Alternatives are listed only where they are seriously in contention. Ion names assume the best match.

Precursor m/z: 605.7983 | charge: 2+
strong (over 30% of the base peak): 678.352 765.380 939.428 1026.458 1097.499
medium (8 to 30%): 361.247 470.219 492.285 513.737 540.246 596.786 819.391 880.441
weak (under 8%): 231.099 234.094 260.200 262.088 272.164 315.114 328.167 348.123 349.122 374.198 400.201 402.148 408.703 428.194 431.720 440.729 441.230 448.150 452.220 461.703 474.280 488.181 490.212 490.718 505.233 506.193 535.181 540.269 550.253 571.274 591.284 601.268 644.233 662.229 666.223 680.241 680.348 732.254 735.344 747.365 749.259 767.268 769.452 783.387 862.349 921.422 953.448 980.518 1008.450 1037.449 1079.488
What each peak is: 260.200: y_2 +IK, 361.247: y_3 +T, 492.285: y_4 +M, 678.352: y_6 +AD, 765.380: y_7 +S, 939.428: y_8 +C(pam), 470.219: y_8 2+, 1026.458: y_9 +S, 513.737: y_9 2+, 1097.499: y_10 +A, 272.164: b_3 +LAS, 474.280: y_4-H2O, 747.365: y_7-H2O, 921.422: y_8-H2O, 461.703: y_8-NH3 2+, 1008.450: y_9-H2O, 1079.488: y_10-H2O, 540.246: y_10-H2O 2+, 428.194: b_4-H2O, 596.786: precursor-H2O 2+, 262.088: int SC(pam), 348.123: int DMT, 448.150: int C(pam)SAD
Best match: LASC(pam)SADMTIK
Certainty: 99%
Explained intensity: 67%
Cleavages seen: 8 of 10
Protein match: Platelet-activating factor acetylhydrolase IB subunit beta (PAFAH1B1, P43034)
Residues: 165-175
Species: Homo sapiens
Order taken from the database: A6-D7, I10-K11

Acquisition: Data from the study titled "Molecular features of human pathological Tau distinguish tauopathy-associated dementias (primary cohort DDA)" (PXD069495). The material is from Homo sapiens. Experimental condition: material: cerebral cortex; clinical group: Alzheimer disease; extract: sarkosyl-insoluble fraction. The digestion used trypsin. The mass spectrometer used for acquisition was timsTOF Pro.